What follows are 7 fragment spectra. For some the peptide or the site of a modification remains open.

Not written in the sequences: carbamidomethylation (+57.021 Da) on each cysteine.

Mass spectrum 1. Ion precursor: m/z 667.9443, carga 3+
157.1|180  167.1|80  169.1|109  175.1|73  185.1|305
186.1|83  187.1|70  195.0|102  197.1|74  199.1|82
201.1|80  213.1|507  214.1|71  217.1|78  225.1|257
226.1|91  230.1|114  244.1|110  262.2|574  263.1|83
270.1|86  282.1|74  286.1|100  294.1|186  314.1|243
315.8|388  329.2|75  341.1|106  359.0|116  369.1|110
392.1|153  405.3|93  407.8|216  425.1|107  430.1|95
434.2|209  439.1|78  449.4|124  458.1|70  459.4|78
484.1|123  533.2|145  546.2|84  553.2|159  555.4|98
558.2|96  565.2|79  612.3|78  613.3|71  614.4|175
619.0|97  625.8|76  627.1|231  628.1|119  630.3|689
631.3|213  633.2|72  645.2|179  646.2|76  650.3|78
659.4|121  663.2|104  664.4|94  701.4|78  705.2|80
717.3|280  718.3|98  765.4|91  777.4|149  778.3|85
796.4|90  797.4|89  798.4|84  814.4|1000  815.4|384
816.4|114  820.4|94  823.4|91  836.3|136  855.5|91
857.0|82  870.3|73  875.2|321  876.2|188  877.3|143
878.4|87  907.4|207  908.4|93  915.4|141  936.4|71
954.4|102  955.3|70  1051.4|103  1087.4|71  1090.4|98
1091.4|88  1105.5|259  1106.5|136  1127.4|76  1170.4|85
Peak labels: y1+ +R (175.1), y2+ +S (262.2), y4+ +GD (434.2), y5+ +V (533.2), y6+ +P (630.3), y6++ (315.8), y7+ +S (717.3), y8+ +P (814.4), y8++ (407.8), y9+ +T (915.4), y9++ (458.1), y11+ +PD (1127.4), b2+ +SH (225.1), b3+ +S[Phospho] (392.1), b6+ +PSS (663.2), b8+ +PD (875.2), b10+ +PD (1087.4), y1-H2O+ (157.1), y2-H2O+ (244.1), y6-H2O+ (612.3), y8-H2O+ (796.4), b3-H3PO4+ (294.1), b6-H3PO4+ (565.2), b6-H2O+ (645.2), b8-H3PO4+ (777.4), b11-H3PO4+ (1090.4), b11-H2O+ (1170.4), a2+ (197.1), y6+ iso1 (631.3), b6-H2O+ iso1 (646.2), y7+ iso1 (718.3), b8-H3PO4+ iso1 (778.3), y8+ iso1 (815.4), b8+ iso1 (876.2)
Match: SHS[Phospho]PSSPDPDTPSPVGDSR
Posterior probability: 0.95
Modified residues: phosphorylation on S3
Explained intensity: 49%
Protein's organism: Homo sapiens
Order not fixed by the main ion series: S1-H2, P4-S6, P7-D8, P9-D10, G16-D17

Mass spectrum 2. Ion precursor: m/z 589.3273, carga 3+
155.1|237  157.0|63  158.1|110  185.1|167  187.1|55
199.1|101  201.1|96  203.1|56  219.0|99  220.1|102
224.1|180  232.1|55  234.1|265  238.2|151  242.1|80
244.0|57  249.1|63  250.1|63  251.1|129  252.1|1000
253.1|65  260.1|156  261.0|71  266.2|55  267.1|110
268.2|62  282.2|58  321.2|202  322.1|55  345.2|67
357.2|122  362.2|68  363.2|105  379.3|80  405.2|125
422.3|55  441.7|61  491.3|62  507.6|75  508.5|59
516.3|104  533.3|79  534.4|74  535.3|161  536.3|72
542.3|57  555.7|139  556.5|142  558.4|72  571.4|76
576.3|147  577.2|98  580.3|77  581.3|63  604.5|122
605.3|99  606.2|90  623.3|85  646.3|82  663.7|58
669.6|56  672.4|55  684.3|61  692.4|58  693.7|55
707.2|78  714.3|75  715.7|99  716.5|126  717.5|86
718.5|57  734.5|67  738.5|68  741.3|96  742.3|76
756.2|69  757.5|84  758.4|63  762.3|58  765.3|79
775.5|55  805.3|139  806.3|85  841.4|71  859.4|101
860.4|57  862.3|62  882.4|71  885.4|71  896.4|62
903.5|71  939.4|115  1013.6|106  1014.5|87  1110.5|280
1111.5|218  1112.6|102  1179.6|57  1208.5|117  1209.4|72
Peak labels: y1+ +K[Label:13C(6)15N(2)] (155.1), y2+ +P (252.1), y5+ +PSV (535.3), y10++ (556.5), y11+ +P (1208.5), y13++ +SK[Label:13C(6)15N(2)] (716.5), b2+ +K[Label:13C(6)15N(2)]T (238.2), b4+ +PS (422.3), b5+ +K[Label:13C(6)15N(2)] (558.4), y2-H2O+ (234.1), y6-H2O+ (684.3), y10-H3PO4+ (1013.6), b2-H2O+ (220.1), b7-H2O+ (734.5), b15-H3PO4++ (757.5), y5+ iso1 (536.3), y11+ iso1 (1209.4)
Match: K[Label:13C(6)15N(2)]TPSK[Label:13C(6)15N(2)]PPAQLS[Phospho]PSVPK[Label:13C(6)15N(2)]
Posterior probability: 0.90
Lower-ranked matches: K[Label:13C(6)15N(2)]TPSK[Label:13C(6)15N(2)]PPAQLSPS[Phospho]VPK[Label:13C(6)15N(2)] - 0.10
Modified residues: a heavy SILAC label on K1, a heavy SILAC label on K5, phosphorylation on S11 and a heavy SILAC label on K16
Explained intensity: 28%
Protein's organism: Homo sapiens
Order not fixed by the main ion series: K1-T2, P7-S11, P12-V14

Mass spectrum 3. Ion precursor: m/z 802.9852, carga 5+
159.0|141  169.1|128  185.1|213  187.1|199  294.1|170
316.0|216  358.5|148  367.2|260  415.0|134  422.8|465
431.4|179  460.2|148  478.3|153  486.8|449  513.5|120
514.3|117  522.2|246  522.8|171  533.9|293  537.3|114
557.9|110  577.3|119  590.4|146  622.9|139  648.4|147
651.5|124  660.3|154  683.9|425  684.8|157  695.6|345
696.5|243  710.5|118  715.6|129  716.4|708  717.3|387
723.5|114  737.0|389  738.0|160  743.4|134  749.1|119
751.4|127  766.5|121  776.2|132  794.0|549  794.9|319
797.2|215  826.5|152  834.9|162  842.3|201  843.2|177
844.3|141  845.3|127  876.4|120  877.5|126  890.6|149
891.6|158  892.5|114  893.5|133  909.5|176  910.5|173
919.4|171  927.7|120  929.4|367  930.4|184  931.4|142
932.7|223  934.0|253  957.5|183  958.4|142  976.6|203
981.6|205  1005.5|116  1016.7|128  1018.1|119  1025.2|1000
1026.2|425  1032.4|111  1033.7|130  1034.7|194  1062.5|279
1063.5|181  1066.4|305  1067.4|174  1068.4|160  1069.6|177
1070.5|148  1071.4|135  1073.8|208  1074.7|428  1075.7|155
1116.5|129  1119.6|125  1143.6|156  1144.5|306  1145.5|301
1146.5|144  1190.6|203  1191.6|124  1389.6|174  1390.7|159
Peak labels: y7+ (743.4), y9+ +GE (929.4), y10+ +H (1066.4), y10++ (533.9), y13+ +PLL (1389.6), y13++ (695.6), b4+ (460.2), b6+ +QQ (716.4), b7++ +Q (422.8), b8++ +Q (486.8), b9++ +A (522.2), b10++ +A (557.9), b15++ (766.5), b16++ +H (834.9), b19++ +PVP (981.6), y14-H3PO4++ (737.0), b2-NH3+ (169.1), y20-H3PO4+++ or y19+++ (683.9), y20-H3PO4++ or y19++ (1025.2), b6+ iso1 (717.3), y9+ iso1 (930.4), y10+ iso1 (1067.4), y13+ iso1 (1390.7)
Match: GQHHQQQQAAGGSESHPVPPTAPLT[Phospho]PLLHGEGASQQPR
Posterior probability: 0.98
Modified residues: phosphorylation on T25
Explained intensity: 34%
Protein's organism: Homo sapiens
Order not fixed by the main ion series: G1-H4, G11-S15, P17-P19, P20-T25, P26-L28, G30-E31, G32-R38

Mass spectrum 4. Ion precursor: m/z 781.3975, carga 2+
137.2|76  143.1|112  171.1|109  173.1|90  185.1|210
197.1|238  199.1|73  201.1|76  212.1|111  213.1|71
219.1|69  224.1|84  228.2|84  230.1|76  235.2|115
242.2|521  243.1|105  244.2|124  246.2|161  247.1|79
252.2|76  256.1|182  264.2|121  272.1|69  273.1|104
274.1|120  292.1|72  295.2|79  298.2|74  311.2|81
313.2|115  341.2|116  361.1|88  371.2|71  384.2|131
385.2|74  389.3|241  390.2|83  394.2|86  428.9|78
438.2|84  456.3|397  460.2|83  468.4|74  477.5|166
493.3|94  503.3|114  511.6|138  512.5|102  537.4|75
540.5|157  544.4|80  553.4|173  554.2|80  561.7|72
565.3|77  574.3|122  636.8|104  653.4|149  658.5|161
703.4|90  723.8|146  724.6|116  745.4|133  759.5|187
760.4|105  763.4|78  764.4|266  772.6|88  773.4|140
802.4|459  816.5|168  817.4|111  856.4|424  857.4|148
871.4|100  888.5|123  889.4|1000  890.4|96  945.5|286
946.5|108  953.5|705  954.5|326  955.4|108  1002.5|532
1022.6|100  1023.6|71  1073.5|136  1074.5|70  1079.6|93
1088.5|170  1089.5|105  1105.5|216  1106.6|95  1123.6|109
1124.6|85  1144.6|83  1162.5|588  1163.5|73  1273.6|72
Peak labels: y2+ +HK[Label:13C(6)15N(2)] (292.1), y3+ +P (389.3), y4+ +A (460.2), y7+ +PTT (759.5), y8+ +P (856.4), y8++ (428.9), y9+ +P (953.5), y9++ (477.5), b2+ +AA (143.1), b3+ +V (242.2), b4+ +V (341.2), y1-H2O+ (137.2), y9-H2O++ (468.4), y10-H3PO4+ (1022.6), y11-H3PO4+ (1123.6), b3-H2O+ (224.1), b9-H3PO4+ (802.4), a4+ (313.2), parent-H2O++ (772.6), y3+ iso1 (390.2), y7+ iso1 (760.4), y8+ iso1 (857.4), y9+ iso1 (954.5), y10-H3PO4+ iso1 (1023.6), y11-H3PO4+ iso1 (1124.6)
Match: AAVVTS[Phospho]PPPTTAPHK[Label:13C(6)15N(2)]
Posterior probability: 0.90
Lower-ranked matches: AAVVT[Phospho]SPPPTTAPHK[Label:13C(6)15N(2)] - 0.10
Modified residues: phosphorylation on S6 and a heavy SILAC label on K15
Explained intensity: 30%
Protein's organism: Homo sapiens
Order not fixed by the main ion series: T5-S6, P9-T11, H14-K15

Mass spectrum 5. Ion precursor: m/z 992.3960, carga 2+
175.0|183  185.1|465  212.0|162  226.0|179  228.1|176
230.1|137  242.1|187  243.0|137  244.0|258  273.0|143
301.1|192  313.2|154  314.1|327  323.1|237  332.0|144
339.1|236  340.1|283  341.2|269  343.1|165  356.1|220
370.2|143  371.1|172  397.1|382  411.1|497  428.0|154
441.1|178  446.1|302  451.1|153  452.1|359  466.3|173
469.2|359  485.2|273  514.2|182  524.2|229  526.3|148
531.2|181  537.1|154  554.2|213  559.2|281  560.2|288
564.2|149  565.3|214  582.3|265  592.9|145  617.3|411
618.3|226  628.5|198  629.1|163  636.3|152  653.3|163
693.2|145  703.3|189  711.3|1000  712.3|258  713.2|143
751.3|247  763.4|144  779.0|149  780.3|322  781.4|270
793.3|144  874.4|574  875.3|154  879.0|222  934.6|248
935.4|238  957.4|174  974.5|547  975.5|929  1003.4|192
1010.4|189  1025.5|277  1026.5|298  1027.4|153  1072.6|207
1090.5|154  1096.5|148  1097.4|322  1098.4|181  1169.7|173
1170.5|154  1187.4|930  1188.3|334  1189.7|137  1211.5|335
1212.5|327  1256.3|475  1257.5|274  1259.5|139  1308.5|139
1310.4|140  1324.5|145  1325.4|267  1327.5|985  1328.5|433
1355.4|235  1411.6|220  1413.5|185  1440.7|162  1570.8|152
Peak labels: y1+ +R[Label:13C(6)15N(4)] (185.1), y2+ +E (314.1), y3+ +G (371.1), y4+ +N (485.2), y6+ +PE (711.3), y7+ +Y (874.4), y8+ +E (1003.4), y9+ +S (1090.5), y10+ +P (1187.4), b3+ +DSE (332.0), b4+ +N (446.1), b5+ +L (559.2), y12-H3PO4+ (1327.5), y13-H3PO4+ (1440.7), b4-H2O+ (428.0), a2+ (175.0), a5+ (531.2), y6+ iso1 (712.3), y7+ iso1 (875.3), y10+ iso1 (1188.3), y12-H3PO4+ iso1 (1328.5)
Match: DSENLAS[Phospho]PSEYPENGER[Label:13C(6)15N(4)]
Posterior probability: 0.99
Modified residues: phosphorylation on S7 and a heavy SILAC label on R17
Explained intensity: 30%
Protein's organism: Homo sapiens
Order not fixed by the main ion series: D1-E3, A6-S7, P12-E13

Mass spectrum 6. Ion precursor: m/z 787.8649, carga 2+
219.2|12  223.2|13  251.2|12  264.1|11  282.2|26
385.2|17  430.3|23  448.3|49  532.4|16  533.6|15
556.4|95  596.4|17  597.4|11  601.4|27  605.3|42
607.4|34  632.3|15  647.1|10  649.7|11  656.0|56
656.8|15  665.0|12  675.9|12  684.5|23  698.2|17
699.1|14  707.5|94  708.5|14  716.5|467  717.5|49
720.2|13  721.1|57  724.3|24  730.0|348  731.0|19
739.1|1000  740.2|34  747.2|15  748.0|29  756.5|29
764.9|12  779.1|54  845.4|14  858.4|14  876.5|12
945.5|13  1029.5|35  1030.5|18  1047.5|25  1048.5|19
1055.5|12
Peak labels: y2+ +PR[Label:13C(6)15N(4)] (282.2), y3+ +R[Label:13C(6)15N(4)] (448.3), y9++ (605.3), y8-H3PO4+ (945.5), y9-H3PO4++ (556.4), b5-H3PO4+ (601.4), b9-H3PO4+ (1029.5), parent-H3PO4++ (739.1), b9-H3PO4+ iso1 (1030.5)
Match: HLDR[Label:13C(6)15N(4)]S[Phospho]PESDR[Label:13C(6)15N(4)]PR[Label:13C(6)15N(4)]
Posterior probability: 0.85
Lower-ranked matches: HLDR[Label:13C(6)15N(4)]SPES[Phospho]DR[Label:13C(6)15N(4)]PR[Label:13C(6)15N(4)] - 0.10
Modified residues: a heavy SILAC label on R4, phosphorylation on S5, a heavy SILAC label on R10 and a heavy SILAC label on R12
Explained intensity: 43%
Protein's organism: Homo sapiens
Order not fixed by the main ion series: H1-D3, R4-D9, P11-R12

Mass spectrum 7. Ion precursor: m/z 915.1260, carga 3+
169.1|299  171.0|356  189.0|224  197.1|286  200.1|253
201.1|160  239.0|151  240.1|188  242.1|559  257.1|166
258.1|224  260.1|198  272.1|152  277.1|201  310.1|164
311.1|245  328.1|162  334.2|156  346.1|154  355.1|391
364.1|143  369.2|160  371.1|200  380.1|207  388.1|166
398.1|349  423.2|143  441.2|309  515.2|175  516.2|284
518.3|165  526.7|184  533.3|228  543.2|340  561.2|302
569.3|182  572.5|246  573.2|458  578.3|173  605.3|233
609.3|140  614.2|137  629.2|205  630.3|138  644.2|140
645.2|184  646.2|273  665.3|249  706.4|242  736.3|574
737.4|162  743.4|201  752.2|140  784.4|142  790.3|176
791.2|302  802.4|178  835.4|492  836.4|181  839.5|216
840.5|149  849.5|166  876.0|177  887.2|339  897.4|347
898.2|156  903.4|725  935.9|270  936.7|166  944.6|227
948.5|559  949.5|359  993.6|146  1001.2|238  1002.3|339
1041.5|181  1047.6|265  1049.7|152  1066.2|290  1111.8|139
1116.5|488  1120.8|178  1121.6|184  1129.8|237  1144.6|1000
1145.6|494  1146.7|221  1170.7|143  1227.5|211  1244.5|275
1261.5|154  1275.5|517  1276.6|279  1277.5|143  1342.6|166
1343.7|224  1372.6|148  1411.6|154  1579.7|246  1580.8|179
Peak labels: y4+ (441.2), y5+ +H (578.3), y6+ +S (665.3), y7+ +A (736.3), y8+ +V (835.4), y9+ +I (948.5), y10+ +V (1047.6), y11+ +P (1144.6), y13+ +PT (1342.6), y15++ +AS[Phospho] (791.2), y16++ +P (839.5), y18++ +GK[Label:13C(6)15N(2)] (935.9), y19++ +D (993.6), b2+ +ST (189.0), b3+ +A (260.1), b4+ +Q (388.1), b5+ +Q (516.2), b6+ +E (645.2), y4-H2O+ (423.2), y5-NH3+ (561.2), y14-H3PO4++ (706.4), y19-H3PO4++ (944.6), y20-H3PO4++ (1001.2), y22-H3PO4++ (1129.8), b3-H2O+ (242.1), b2-H2O+ or y3++ (171.0), y7+ iso1 (737.4), y8+ iso1 (836.4), y9+ iso1 (949.5), y11+ iso1 (1145.6)
Match: STAQQELDGK[Label:13C(6)15N(2)]PAS[Phospho]PTPVIVASHTANK[Label:13C(6)15N(2)]
Posterior probability: 0.70
Lower-ranked matches: STAQQELDGK[Label:13C(6)15N(2)]PASPT[Phospho]PVIVASHTANK[Label:13C(6)15N(2)] - 0.25
Protein's organism: Homo sapiens

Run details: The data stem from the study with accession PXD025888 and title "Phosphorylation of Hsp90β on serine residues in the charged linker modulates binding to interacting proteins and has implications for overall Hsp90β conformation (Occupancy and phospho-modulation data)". Source species: Homo sapiens. Instrument of acquisition: Orbitrap Fusion. Fragment m/z values are accurate only to about 0.5.